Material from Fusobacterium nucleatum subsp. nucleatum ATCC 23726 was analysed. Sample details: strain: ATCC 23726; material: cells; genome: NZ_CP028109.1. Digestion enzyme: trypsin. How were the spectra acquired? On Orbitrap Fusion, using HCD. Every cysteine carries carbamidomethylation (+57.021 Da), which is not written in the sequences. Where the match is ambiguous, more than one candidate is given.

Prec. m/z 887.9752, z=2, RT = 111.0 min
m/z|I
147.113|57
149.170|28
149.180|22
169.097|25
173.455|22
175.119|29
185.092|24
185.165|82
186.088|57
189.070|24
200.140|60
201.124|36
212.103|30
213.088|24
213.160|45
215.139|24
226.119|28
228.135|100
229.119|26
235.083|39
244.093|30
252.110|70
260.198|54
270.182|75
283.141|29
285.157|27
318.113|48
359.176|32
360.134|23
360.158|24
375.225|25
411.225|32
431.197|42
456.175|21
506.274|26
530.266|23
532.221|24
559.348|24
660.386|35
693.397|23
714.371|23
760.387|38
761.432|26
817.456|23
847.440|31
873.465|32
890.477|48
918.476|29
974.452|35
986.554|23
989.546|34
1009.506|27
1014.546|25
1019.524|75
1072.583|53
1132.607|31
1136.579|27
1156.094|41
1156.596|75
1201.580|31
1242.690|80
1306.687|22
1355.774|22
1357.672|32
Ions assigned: {"y1 +K": 147.113, "y2 +L": 260.198, "y3 +D": 375.225, "y5 +AI": 559.348, "y7 +CQ": 847.440, "y8 +A": 918.476, "y9 +T": 1019.524, "y10 +I": 1132.607, "b2 +VI": 213.160, "b3 +G": 270.182, "b5 +ME": 530.266, "a2": 185.165, "int(GME)": 318.113, "int(ACQ)": 360.134, "int(IGME)": 431.197}
Peptide call: VIGMELITACQAIDLK (99%)
Modified residues: only the fixed ones
Mass error: -0.6 ppm
Intensity explained: 28%
Protein match: Histidine ammonia-lyase 1 (hutH1, Q8RFC2)
Species: Fusobacterium nucleatum